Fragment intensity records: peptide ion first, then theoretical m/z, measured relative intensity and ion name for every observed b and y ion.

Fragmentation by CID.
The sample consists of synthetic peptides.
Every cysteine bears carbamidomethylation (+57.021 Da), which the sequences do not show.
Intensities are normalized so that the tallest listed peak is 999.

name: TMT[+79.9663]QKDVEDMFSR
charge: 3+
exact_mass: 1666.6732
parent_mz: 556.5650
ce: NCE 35
peak_list:
  175.119: 40  # y1
  205.113: 70  # y3²⁺
  233.095: 120  # b2
  262.151: 170  # y2
  270.634: 30  # y4²⁺
  328.147: 20  # y5²⁺
  335.635: 10  # b5²⁺
  392.668: 30  # y6²⁺
  393.149: 70  # b6²⁺
  409.219: 539  # y3
  414.109: 80  # b3
  442.203: 70  # y7²⁺
  442.683: 140  # b7²⁺
  499.716: 190  # y8²⁺
  507.204: 999  # b8²⁺
  540.260: 430  # y4
  542.168: 460  # b4
  564.718: 100  # b9²⁺
  627.793: 120  # y10²⁺
  630.238: 130  # b10²⁺
  655.287: 500  # y5
  670.263: 140  # b5
  703.772: 70  # b11²⁺
  718.300: 460  # y11²⁺
  747.288: 50  # b12²⁺
  784.329: 300  # y6
  785.290: 170  # b6
  883.398: 140  # y7
  884.358: 120  # b7
  998.425: 10  # y8
  1013.401: 60  # b8
  1128.428: 30  # b9
  1259.468: 10  # b10

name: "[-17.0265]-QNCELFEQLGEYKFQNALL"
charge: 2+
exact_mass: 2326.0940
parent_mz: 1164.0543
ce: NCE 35
peak_list:
  386.113: 20  # b3
  558.325: 20  # y5
  628.240: 40  # b5
  705.393: 10  # y6
  775.308: 50  # b6
  833.488: 60  # y7
  904.351: 20  # b7
  906.980: 10  # y15²⁺
  949.425: 20  # b15²⁺
  971.501: 40  # y16²⁺
  996.551: 70  # y8
  1006.446: 100  # b16²⁺
  1032.409: 70  # b8
  1041.965: 999  # b17²⁺
  1051.517: 50  # y17²⁺
  1098.507: 120  # b18²⁺
  1108.538: 20  # y18²⁺
  1125.594: 30  # y9
  1145.493: 270  # b9
  1182.615: 20  # y10
  1202.515: 20  # b10
  1295.699: 10  # y11
  1331.557: 40  # b11
  1494.621: 60  # b12
  1552.801: 10  # y13
  1699.869: 20  # y14
  1769.784: 10  # b14
  1897.843: 30  # b15

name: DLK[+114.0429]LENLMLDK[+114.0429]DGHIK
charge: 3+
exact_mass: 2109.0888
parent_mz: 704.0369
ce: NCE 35
peak_list:
  229.118: 26  # b2
  260.197: 39  # y2
  285.156: 13  # y5²⁺
  357.195: 39  # b5²⁺
  397.256: 39  # y3
  406.225: 92  # y6²⁺
  414.217: 26  # b6²⁺
  454.277: 105  # y4
  463.738: 53  # y7²⁺
  470.759: 53  # b7²⁺
  471.256: 447  # b3
  520.280: 105  # y8²⁺
  536.279: 26  # b8²⁺
  569.304: 79  # y5
  584.340: 118  # b4
  585.800: 118  # y9²⁺
  642.342: 53  # y10²⁺
  650.334: 39  # b10²⁺
  713.383: 13  # b5
  763.885: 578  # y12²⁺
  771.403: 26  # b11²⁺
  811.442: 145  # y6
  820.427: 999  # y13²⁺
  827.426: 39  # b6
  828.917: 66  # b12²⁺
  857.427: 26  # b13²⁺
  925.957: 105  # b14²⁺
  926.469: 145  # y7
  940.510: 53  # b7
  941.496: 907  # y14²⁺
  982.499: 145  # b15²⁺
  1039.553: 92  # y8
  1071.550: 66  # b8
  1170.594: 39  # y9
  1299.661: 13  # b10

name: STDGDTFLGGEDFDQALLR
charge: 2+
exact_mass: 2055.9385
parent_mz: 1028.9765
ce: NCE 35
peak_list:
  361.135: 20  # b4
  401.287: 30  # y3
  472.324: 60  # y4
  476.162: 40  # b5
  577.210: 40  # b6
  600.383: 130  # y5
  610.799: 40  # y11²⁺
  715.410: 140  # y6
  724.278: 60  # b7
  740.875: 40  # y13²⁺
  791.399: 50  # y14²⁺
  837.362: 160  # b8
  848.912: 60  # y15²⁺
  862.478: 70  # y7
  877.423: 90  # y16²⁺
  894.384: 150  # b9
  934.937: 60  # y17²⁺
  951.405: 120  # b10
  977.505: 300  # y8
  985.461: 140  # y18²⁺
  1080.448: 60  # b11
  1106.548: 160  # y9
  1163.569: 340  # y10
  1195.475: 70  # b12
  1220.591: 999  # y11
  1333.675: 420  # y12
  1342.543: 90  # b13
  1457.570: 60  # b14
  1480.743: 160  # y13
  1581.791: 40  # y14
  1585.629: 30  # b15
  1656.666: 70  # b16
  1769.750: 30  # b17
  1882.834: 70  # b18

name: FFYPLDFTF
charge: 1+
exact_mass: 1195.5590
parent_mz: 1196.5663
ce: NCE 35
peak_list:
  458.207: 30  # b3
  555.260: 20  # b4
  668.344: 80  # b5
  739.366: 999  # y6
  783.371: 130  # b6
  902.429: 569  # y7
  930.440: 370  # b7
  1031.487: 390  # b8
  1049.498: 30  # y8

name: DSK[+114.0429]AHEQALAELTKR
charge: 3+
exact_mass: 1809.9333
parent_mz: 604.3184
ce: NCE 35
peak_list:
  175.119: 36  # y1
  203.066: 18  # b2
  303.214: 36  # y2
  323.698: 36  # y5²⁺
  359.216: 127  # y6²⁺
  391.675: 18  # b6²⁺
  404.262: 200  # y3
  415.758: 127  # y7²⁺
  445.204: 127  # b3
  451.277: 36  # y8²⁺
  455.704: 91  # b7²⁺
  491.223: 200  # b8²⁺
  515.306: 91  # y9²⁺
  516.241: 127  # b4
  517.346: 345  # y4
  547.765: 418  # b9²⁺
  579.828: 309  # y10²⁺
  583.283: 182  # b10²⁺
  646.388: 363  # y5
  647.805: 254  # b11²⁺
  648.357: 545  # y11²⁺
  653.300: 73  # b5
  683.875: 999  # y12²⁺
  704.347: 73  # b12²⁺
  717.425: 618  # y6
  754.871: 55  # b13²⁺
  782.343: 36  # b6
  804.944: 254  # y13²⁺
  818.918: 55  # b14²⁺
  830.509: 164  # y7
  901.547: 55  # y8
  910.401: 73  # b7
  981.438: 91  # b8
  1029.605: 18  # y9
  1094.522: 55  # b9

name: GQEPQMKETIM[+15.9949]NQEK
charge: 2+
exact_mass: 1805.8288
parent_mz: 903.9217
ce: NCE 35
peak_list:
  518.257: 50  # y4
  665.292: 125  # y5
  671.282: 125  # b6
  746.860: 999  # y12²⁺
  766.348: 25  # b13²⁺
  778.376: 50  # y6
  799.377: 50  # b7
  811.382: 150  # y13²⁺
  830.869: 125  # b14²⁺
  875.411: 50  # y14²⁺
  879.424: 125  # y7
  928.419: 75  # b8
  1008.467: 175  # y8
  1029.467: 50  # b9
  1136.562: 125  # y9
  1142.551: 125  # b10
  1267.602: 75  # y10
  1289.586: 50  # b11
  1403.629: 25  # b12
  1492.713: 75  # y12

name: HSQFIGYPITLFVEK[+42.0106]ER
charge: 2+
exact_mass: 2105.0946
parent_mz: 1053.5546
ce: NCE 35
peak_list:
  474.267: 30  # y3
  500.225: 80  # b4
  522.269: 10  # b9²⁺
  603.310: 40  # y4
  613.309: 140  # b5
  637.361: 20  # y10²⁺
  670.331: 80  # b6
  702.378: 60  # y5
  702.869: 30  # b12²⁺
  718.893: 10  # y11²⁺
  752.403: 20  # b13²⁺
  803.946: 40  # y13²⁺
  816.925: 30  # b14²⁺
  833.394: 370  # b7
  849.446: 90  # y6
  901.977: 10  # b15²⁺
  930.447: 10  # b8
  941.509: 50  # y15²⁺
  962.531: 70  # y7
  966.499: 40  # b16²⁺
  1043.531: 50  # b9
  1063.578: 90  # y8
  1144.579: 50  # b10
  1176.662: 40  # y9
  1257.663: 80  # b11
  1273.715: 999  # y10
  1404.731: 30  # b12
  1436.778: 150  # y11
  1493.800: 500  # y12
  1503.799: 20  # b13
  1606.884: 110  # y13
  1632.842: 30  # b14
  1753.952: 60  # y14
  1802.948: 20  # b15
  1882.011: 40  # y15
  1931.990: 20  # b16

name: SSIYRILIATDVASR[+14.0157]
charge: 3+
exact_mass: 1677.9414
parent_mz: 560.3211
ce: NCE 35
peak_list:
  175.071: 50  # b2
  189.135: 160  # y1
  276.167: 380  # y2
  281.153: 20  # y5²⁺
  288.155: 70  # b3
  304.164: 30  # b5²⁺
  331.677: 210  # y6²⁺
  347.204: 909  # y3
  360.706: 110  # b6²⁺
  367.196: 240  # y7²⁺
  417.248: 719  # b7²⁺
  423.738: 250  # y8²⁺
  446.272: 839  # y4
  451.219: 60  # b4
  473.790: 809  # b8²⁺
  480.280: 110  # y9²⁺
  509.308: 819  # b9²⁺
  536.822: 110  # y10²⁺
  607.320: 120  # b5
  614.872: 30  # y11²⁺
  617.346: 999  # b11²⁺
  662.347: 739  # y6
  666.880: 739  # b12²⁺
  696.404: 340  # y12²⁺
  702.398: 579  # b13²⁺
  720.404: 240  # b6
  733.384: 669  # y7
  745.914: 190  # b14²⁺
  752.946: 200  # y13²⁺
  796.462: 40  # y14²⁺
  833.488: 659  # b7
  846.468: 390  # y8
  946.572: 470  # b8
  959.552: 10  # y9
  1017.609: 140  # b9
  1118.657: 10  # b10
  1233.684: 20  # b11

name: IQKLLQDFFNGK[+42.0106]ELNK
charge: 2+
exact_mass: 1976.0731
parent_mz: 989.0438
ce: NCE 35
peak_list:
  370.245: 80  # b3
  374.240: 80  # y3
  483.329: 300  # b4
  496.264: 10  # y8²⁺
  503.282: 200  # y4
  567.321: 30  # b9²⁺
  569.798: 30  # y9²⁺
  596.413: 300  # b5
  624.343: 20  # b10²⁺
  627.312: 70  # y10²⁺
  673.388: 110  # y5
  691.341: 50  # y11²⁺
  724.472: 260  # b6
  730.409: 320  # y6
  737.906: 30  # b12²⁺
  747.883: 60  # y12²⁺
  802.428: 90  # b13²⁺
  804.425: 70  # y13²⁺
  839.499: 480  # b7
  844.452: 410  # y7
  858.970: 140  # b14²⁺
  868.473: 999  # y14²⁺
  915.991: 310  # b15²⁺
  932.502: 120  # y15²⁺
  1133.635: 210  # b9
  1138.589: 699  # y9
  1247.678: 210  # b10
  1253.616: 859  # y10
  1304.700: 130  # b11
  1381.675: 619  # y11
  1474.805: 180  # b12
  1494.759: 799  # y12
  1603.848: 240  # b13
  1607.843: 380  # y13
  1716.932: 180  # b14
  1735.938: 110  # y14
  1830.975: 70  # b15

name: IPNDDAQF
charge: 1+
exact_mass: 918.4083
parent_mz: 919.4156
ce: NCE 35
peak_list:
  294.145: 20  # y2
  325.187: 30  # b3
  365.182: 10  # y3
  440.214: 120  # b4
  480.209: 10  # y4
  555.241: 320  # b5
  595.236: 10  # y5
  626.278: 410  # b6
  709.279: 110  # y6
  754.337: 999  # b7
  806.332: 679  # y7

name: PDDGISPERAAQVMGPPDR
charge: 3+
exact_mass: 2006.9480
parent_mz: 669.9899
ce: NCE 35
peak_list:
  213.087: 30  # b2
  242.629: 30  # y4²⁺
  328.114: 120  # b3
  385.135: 80  # b4
  386.195: 30  # y7²⁺
  387.199: 30  # y3
  450.224: 30  # y8²⁺
  484.251: 190  # y4
  485.742: 70  # y9²⁺
  498.219: 150  # b5
  541.273: 380  # y5
  555.265: 110  # b11²⁺
  585.251: 130  # b6
  599.311: 110  # y11²⁺
  619.294: 290  # b12²⁺
  663.833: 80  # y12²⁺
  712.359: 210  # y13²⁺
  734.348: 170  # b14²⁺
  755.875: 999  # y14²⁺
  762.859: 140  # b15²⁺
  771.382: 100  # y7
  811.347: 40  # b8
  812.417: 340  # y15²⁺
  840.928: 120  # y16²⁺
  859.912: 30  # b17²⁺
  898.441: 390  # y17²⁺
  899.440: 220  # y8
  917.425: 60  # b18²⁺
  955.955: 100  # y18²⁺
  967.448: 30  # b9
  970.477: 20  # y9
  1038.485: 10  # b10
  1041.515: 20  # y10
  1109.522: 30  # b11
  1237.581: 10  # b12
  1336.649: 10  # b13

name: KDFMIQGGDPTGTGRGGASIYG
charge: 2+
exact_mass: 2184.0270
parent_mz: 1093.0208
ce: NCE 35
peak_list:
  522.238: 30  # b4
  597.299: 20  # y13²⁺
  635.322: 90  # b5
  674.814: 20  # b13²⁺
  683.323: 20  # y15²⁺
  703.324: 10  # b14²⁺
  763.381: 50  # b6
  775.863: 20  # y17²⁺
  780.400: 20  # y8
  781.375: 10  # b15²⁺
  809.886: 20  # b16²⁺
  820.402: 30  # b7
  832.405: 30  # y18²⁺
  837.421: 90  # y9
  838.396: 30  # b17²⁺
  873.915: 20  # b18²⁺
  877.424: 30  # b8
  897.926: 20  # y19²⁺
  917.431: 70  # b19²⁺
  938.469: 50  # y10
  971.460: 20  # y20²⁺
  973.973: 240  # b20²⁺
  992.451: 739  # b9
  995.490: 100  # y11
  1028.973: 130  # y21²⁺
  1055.505: 330  # b21²⁺
  1190.551: 50  # b11
  1193.591: 999  # y13
  1308.618: 40  # y14
  1348.620: 30  # b13
  1365.639: 40  # y15
  1422.661: 200  # y16
  1550.719: 120  # y17
  1561.743: 20  # b15
  1663.803: 40  # y18
  1794.844: 30  # y19
  1941.912: 20  # y20